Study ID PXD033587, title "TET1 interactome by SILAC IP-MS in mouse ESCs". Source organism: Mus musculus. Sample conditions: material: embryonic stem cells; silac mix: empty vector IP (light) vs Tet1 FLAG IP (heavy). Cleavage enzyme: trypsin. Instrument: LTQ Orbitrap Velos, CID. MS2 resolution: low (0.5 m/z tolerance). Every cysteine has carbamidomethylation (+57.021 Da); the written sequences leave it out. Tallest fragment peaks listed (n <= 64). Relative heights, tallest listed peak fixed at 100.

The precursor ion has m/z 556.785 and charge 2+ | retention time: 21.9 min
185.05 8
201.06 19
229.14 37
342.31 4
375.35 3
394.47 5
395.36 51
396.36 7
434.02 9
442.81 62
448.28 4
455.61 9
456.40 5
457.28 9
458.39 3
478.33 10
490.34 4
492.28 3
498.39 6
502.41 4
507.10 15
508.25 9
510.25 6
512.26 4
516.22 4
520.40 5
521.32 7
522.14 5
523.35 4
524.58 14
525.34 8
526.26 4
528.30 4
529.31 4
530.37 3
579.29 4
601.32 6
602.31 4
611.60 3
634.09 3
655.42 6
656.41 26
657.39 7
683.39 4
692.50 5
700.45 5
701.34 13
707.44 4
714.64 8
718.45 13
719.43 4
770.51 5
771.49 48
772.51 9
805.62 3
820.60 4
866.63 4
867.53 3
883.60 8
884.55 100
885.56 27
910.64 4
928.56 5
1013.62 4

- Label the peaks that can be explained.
    185.05 y1
  395.36 y3
  656.41 y5
  771.49 y6
  884.55 y7
  442.81 y7++
  1013.62 y8
  229.14 b2
  342.31 b3
  457.28 b4
  718.45 b6
  928.56 b8
  434.02 y7-H2O++
  700.45 b6-H2O
  701.34 b6-NH3
  201.06 a2
  396.36 y3 M+1
  458.39 b4 M+1
  657.39 y5 M+1
  719.43 b6 M+1
  772.51 y6 M+1
  885.56 y7 M+1

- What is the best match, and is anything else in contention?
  {"VELDNM[Oxidation]PLR[Label:13C(6)15N(4)]": "99%"}

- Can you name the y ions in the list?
  y1, y3, y5, y6, y7 and y8.